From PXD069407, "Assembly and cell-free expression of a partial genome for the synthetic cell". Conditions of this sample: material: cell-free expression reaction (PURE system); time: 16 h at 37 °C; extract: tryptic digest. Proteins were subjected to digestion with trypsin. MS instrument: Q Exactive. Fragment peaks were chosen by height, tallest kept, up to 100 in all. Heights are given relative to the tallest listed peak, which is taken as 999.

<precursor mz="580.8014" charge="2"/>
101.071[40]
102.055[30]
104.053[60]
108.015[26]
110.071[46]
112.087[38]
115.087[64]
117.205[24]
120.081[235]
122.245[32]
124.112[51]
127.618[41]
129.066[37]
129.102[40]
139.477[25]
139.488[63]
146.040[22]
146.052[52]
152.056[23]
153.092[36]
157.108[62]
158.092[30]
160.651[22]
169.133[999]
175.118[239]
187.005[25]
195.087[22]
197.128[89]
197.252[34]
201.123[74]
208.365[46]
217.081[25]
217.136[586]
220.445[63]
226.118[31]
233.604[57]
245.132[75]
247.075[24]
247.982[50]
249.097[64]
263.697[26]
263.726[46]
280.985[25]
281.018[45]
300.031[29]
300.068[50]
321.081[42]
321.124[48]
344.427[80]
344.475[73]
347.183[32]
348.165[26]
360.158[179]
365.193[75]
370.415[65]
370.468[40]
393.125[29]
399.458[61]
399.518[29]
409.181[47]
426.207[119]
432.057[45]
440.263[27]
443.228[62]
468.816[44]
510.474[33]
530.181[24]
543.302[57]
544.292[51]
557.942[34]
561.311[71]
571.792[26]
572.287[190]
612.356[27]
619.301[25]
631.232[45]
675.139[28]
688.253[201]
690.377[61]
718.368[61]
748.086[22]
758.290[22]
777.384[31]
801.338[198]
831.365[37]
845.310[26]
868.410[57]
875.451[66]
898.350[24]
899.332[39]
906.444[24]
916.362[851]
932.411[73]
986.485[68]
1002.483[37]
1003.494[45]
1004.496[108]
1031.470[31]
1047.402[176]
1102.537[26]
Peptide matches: {"REWFVPGNR": 0.99}
Modifications: none
Calculated monoisotopic mass: 1159.5887 Da
Mass error: -0.4 ppm
Intensity explained: 17%
Bonds covered: 5 of 8
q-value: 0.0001
Precursor neutral mass: 1159.588 Da
Residues the ladder does not order: W3-F4, P6-N8
Fragment ions:
ion	m/z
immonium E	102.055
immonium R-NH3	112.087
immonium F	120.081
y1-H2O	157.108
y1-NH3	158.092
y1	175.118
y4-NH3	426.207
parent-H2O++	571.792
parent-NH3++	572.287
b4	619.301
a5	690.377
b5	718.368
y7	875.451
b8	986.485
y8	1004.496
Likely co-fragmented peptide: QHVPVFVTDEM[Oxidation]VGHK, 3+, precursor 580.29. Ions: b3 365.193, y4 440.263, b5 561.311, y7 831.365, y8 932.411